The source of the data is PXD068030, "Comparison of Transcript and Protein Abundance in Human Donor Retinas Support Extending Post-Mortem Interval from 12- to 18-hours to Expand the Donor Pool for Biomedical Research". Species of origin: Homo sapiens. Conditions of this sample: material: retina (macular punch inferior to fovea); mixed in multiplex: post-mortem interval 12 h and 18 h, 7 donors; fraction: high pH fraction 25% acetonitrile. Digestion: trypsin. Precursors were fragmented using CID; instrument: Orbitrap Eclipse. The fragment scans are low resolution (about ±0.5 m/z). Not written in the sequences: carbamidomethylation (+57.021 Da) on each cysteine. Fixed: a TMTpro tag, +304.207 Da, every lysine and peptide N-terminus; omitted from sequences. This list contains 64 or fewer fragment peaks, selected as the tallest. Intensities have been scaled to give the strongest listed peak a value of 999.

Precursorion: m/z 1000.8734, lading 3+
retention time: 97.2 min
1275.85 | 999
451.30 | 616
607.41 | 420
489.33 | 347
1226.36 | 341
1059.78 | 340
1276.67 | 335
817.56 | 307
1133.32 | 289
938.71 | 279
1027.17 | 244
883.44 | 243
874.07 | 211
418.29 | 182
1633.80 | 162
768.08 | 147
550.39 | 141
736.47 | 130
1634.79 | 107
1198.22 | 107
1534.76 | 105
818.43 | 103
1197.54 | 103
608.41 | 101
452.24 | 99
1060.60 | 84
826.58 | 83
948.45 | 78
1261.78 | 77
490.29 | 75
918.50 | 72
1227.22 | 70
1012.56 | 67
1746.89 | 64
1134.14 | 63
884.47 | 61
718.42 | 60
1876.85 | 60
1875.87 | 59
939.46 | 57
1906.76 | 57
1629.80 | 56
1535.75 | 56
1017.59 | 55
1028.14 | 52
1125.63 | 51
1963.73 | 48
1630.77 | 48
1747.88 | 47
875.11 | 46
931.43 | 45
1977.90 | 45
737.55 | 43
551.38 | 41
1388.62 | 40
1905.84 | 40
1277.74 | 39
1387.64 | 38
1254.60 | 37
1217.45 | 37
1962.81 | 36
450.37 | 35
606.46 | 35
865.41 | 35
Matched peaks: {"b1": 418.29, "y1": 451.30, "y1+i": 452.24, "b2": 489.33, "b2+i": 490.29, "y2": 550.39, "y2+i": 551.38, "y3": 607.41, "y3+i": 608.41, "y4": 736.47, "y4+i": 737.55, "b12²⁺": 768.08, "b13²⁺": 817.56, "a6": 826.58, "b14²⁺": 874.07, "y5": 883.44, "b15²⁺": 938.71, "y6": 1012.56, "b7": 1017.59, "b17²⁺": 1059.78, "y7": 1125.63, "b18²⁺": 1133.32, "b19²⁺": 1197.54, "b20²⁺": 1226.36, "y8": 1254.60, "b21²⁺": 1275.85, "b12": 1534.76, "b12+i": 1535.75, "b13": 1633.80, "b13+i": 1634.79, "b14": 1746.89, "b14+i": 1747.88, "b15": 1875.87, "b15+i": 1876.85}
Putative peptide: IAPPGNYDTSDVVLELEFEGVK, probability 99%
Modified residues: only the fixed ones | Calculated monoisotopic mass: 2999.5989 Da | Share of listed intensity explained: 75% | Bonds covered: 13 of 21 | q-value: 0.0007 | Precursor neutral mass: 2999.598 Da | Cleavage: one end was not made by the enzyme